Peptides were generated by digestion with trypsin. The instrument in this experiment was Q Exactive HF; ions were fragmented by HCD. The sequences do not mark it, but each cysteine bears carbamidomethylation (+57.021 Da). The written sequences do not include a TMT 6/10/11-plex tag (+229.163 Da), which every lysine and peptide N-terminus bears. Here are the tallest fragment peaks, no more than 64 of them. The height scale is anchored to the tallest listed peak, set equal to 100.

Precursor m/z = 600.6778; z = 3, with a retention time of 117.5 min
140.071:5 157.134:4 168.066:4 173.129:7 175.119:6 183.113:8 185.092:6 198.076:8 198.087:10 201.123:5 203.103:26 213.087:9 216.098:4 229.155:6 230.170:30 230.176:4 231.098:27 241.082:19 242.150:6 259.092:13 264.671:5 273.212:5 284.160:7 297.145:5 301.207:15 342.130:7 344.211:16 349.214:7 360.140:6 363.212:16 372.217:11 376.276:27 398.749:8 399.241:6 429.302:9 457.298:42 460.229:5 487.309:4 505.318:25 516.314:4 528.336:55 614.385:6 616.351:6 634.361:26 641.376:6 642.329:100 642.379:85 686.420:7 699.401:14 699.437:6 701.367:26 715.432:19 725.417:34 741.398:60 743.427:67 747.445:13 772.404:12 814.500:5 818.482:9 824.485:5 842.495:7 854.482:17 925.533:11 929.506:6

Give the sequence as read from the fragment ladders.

Neutral mass 1799.012 Da (precursor m/z 600.6778, 3+).

Beginning at water plus a proton (19.018), read the y ions from the C-terminus:
y1 376.276: +357.258 = K(+229.16)
y2 505.318: +129.042 = E
y3 634.361: +129.043 = E
y4 747.445: +113.084 = L/I
y5 818.482: +71.037 = A
From the last y ion to the intact peptide (MH+): 981.54 = unidentified residues

b series, reading in from the N-terminus, initial value a proton (1.007):
b1 301.207: +300.200 = A with the terminal +229.16
b? 642.329: +341.122 = unidentified residues
b? 741.398: +99.069 = V
b? 854.482: +113.084 = L/I

Given the precursor mass, the b ion at 854.482 and the y ion at 818.482 break bonds that are 128.06 apart: Q

Reading, N- to C-terminus: A[gap 341.122]VLQALEEK (unresolved stretches are given as masses). L = Leu or Ile.

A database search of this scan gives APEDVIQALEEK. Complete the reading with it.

341.122: PED, 341.122 by calculation
Peptide mass: 1799.008 Da (calculated).

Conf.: 0.99
Matched peaks:
b4	642.33
b5	741.40
tag ion	230.17
y1	376.28
y3	634.36
y2	505.32
b6	854.48
b1	301.21
y4	747.45
y5	818.48
internal PED	342.13
y6-NH3	929.51
y3-H2O	616.35
a1	273.21
y2-H2O	487.31